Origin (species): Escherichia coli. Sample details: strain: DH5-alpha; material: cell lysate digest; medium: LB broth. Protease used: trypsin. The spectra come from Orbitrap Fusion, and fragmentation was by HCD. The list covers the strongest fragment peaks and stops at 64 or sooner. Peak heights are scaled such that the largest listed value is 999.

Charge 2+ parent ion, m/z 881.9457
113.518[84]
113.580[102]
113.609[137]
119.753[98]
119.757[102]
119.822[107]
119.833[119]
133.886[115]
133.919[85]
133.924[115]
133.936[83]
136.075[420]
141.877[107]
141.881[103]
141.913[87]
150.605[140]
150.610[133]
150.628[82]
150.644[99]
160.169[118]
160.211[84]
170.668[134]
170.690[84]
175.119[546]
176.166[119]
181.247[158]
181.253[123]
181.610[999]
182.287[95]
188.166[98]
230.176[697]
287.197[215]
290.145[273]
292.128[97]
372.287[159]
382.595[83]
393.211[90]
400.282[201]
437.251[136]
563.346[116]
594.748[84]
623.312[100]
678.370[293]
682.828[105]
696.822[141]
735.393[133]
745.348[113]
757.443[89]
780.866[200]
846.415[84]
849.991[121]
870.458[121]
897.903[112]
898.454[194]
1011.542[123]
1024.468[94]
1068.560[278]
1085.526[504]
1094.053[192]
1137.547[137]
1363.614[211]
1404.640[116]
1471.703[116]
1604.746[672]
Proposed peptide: (+229.16)-GIYDGYLGLYEDR
Confidence: near certain, 99%
PTMs: a TMT 6/10/11-plex tag on the N-terminus; Precursor error: -0.5 ppm; Intensity explained: 32%; Cleavages seen: 9 of 12; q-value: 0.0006; Residues whose order the peaks leave open: G1-I2, L9-E11
Peak labels:
| m/z | ion |
|---|---|
| 175.119 | y1 |
| 290.145 | y2 |
| 1085.526 | y9 |
| 1363.614 | y11 |
| 400.282 | b2 |
| 563.346 | b3 |
| 678.370 | b4 |
| 735.393 | b5 |
| 898.454 | b6 |
| 1011.542 | b7 |
| 1068.560 | b8 |
| 372.287 | a2 |
| 870.458 | a6 |
| 136.075 | immonium Y |